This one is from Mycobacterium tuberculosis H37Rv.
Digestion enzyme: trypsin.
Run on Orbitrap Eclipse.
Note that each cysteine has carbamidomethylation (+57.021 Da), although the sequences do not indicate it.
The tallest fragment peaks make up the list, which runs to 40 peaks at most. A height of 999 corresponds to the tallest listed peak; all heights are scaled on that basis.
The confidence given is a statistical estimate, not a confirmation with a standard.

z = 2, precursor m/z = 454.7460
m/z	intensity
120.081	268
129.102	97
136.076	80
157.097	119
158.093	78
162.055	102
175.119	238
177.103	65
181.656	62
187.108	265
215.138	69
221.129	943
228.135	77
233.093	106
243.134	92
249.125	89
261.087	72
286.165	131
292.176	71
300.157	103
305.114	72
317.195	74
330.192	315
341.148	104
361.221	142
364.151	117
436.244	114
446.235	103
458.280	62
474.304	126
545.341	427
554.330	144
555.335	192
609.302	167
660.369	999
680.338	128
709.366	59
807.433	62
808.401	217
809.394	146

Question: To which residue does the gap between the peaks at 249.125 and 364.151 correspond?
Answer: The gap amounts to 115.026; the matching residue is aspartate (D) at residue mass 115.027.

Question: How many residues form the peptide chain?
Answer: Residue count: 8.

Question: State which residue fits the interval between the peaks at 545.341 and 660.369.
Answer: A residue mass of 115.027, that of aspartate (D), matches the observed gap of 115.028.

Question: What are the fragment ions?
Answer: y1 = 175.119; y3 = 361.221; y4 = 474.304; y5 = 545.341; y6 = 660.369; y7 = 807.433; b2 = 249.125; b3 = 364.151; y1-NH3 = 158.093; a2 = 221.129; precursor-NH3++ = 446.235; int. VS = 187.108; int. DAI = 300.157; immonium F = 120.081

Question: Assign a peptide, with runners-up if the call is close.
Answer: {"TFDAIVSR": 0.99}
Likely co-fragmented peptide: VGAAYEAAR (2+), giving b2 = 157.097; b3 = 228.135; y3 = 317.195; y5 = 609.302; y6 = 680.338; y8 = 808.401